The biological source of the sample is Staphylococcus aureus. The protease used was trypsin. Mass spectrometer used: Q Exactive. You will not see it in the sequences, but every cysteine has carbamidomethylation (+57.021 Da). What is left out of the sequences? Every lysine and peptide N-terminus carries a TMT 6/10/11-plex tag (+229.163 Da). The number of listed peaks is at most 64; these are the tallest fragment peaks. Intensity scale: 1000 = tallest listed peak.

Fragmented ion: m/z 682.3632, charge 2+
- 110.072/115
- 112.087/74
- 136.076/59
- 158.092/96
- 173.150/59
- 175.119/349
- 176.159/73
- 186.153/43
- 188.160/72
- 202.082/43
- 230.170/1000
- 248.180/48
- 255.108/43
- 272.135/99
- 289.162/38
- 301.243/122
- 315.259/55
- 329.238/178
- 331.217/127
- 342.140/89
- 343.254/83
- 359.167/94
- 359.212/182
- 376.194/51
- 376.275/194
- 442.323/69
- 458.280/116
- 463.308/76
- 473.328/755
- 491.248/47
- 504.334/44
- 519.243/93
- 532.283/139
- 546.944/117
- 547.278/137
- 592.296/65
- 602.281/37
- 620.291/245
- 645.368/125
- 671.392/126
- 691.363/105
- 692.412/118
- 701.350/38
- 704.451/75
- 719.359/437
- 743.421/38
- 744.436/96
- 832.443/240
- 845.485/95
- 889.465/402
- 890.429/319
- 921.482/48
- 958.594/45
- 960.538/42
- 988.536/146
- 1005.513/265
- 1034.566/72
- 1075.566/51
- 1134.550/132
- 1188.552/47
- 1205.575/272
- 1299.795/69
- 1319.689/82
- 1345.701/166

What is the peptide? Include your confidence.
* ECTVIGVSNR (confidence 0.99)

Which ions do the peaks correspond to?
230.17: intact tag
719.36: b4
889.47: b6
175.12: y1
1005.51: y9
620.29: b3
832.44: b5
359.21: b1
988.54: b7
532.28: y5
331.22: a1
645.37: y6
691.36: a4
272.14: y2-NH3
158.09: y1-NH3
744.44: y7
845.49: y8
359.17: y3-NH3
519.24: b2
112.09: Imm-R-NH3
592.30: a3
376.19: y3
1075.57: b8
491.25: a2
960.54: a7
701.35: b4-H2O
289.16: y2
602.28: b3-H2O